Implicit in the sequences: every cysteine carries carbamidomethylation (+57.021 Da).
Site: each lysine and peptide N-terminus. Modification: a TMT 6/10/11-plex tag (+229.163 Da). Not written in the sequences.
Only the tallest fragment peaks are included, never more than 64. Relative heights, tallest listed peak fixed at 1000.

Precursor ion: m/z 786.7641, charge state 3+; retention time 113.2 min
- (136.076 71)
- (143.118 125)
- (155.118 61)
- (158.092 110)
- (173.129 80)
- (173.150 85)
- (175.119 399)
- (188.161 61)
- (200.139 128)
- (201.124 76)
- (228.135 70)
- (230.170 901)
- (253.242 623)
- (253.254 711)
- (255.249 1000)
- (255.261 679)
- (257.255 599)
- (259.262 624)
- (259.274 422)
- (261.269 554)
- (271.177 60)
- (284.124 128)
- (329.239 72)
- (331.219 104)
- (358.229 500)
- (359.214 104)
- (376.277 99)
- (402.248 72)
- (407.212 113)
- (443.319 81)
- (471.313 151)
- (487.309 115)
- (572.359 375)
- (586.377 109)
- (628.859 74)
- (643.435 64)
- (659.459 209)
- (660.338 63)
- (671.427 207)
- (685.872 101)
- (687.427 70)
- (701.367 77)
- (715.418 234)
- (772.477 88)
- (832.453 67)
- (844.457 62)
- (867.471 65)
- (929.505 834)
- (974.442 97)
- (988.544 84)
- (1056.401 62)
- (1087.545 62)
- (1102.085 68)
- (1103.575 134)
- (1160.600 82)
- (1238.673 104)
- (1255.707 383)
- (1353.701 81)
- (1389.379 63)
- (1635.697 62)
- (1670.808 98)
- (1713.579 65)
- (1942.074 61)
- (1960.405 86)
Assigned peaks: 158.092: y1-NH3, 175.119: y1, 230.170: whole tag, 271.177: y2-NH3, 358.229: b1, 402.248: y3, 443.319: a2, 471.313: b2, 572.359: b3, 643.435: a4, 671.427: b4, 685.872: y12++, 772.477: b5, 832.453: y7, 929.505: y8, 988.544: b7, 1103.575: b8, 1160.600: b9, 1255.707: y11, 1353.701: y12-NH3
Ranking: {"QITVTTDDGIRPSTIENLR": 0.99}
Modified residues: only the fixed ones
Elemental formula: C97[13C]4H173N28[15N]O35
Monoisotopic mass: 2357.2753 Da
Precursor mass error: -2.1 ppm
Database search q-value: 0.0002
Order not fixed by the main ion series: T6-D7, I10-R11, S13-E16, N17-L18

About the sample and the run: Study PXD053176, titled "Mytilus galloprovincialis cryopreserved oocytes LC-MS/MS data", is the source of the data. The sample was taken from Mytilus galloprovincialis. Conditions of this sample: material: oocytes; multiplexed conditions: seawater control, DMSO 1.5 M, ethylene glycol 1.5 M, each cryoprotectant with flash freezing or monitored slow freezing; fraction: 3. Protein cleavage by trypsin. Data were collected on LTQ Orbitrap Elite.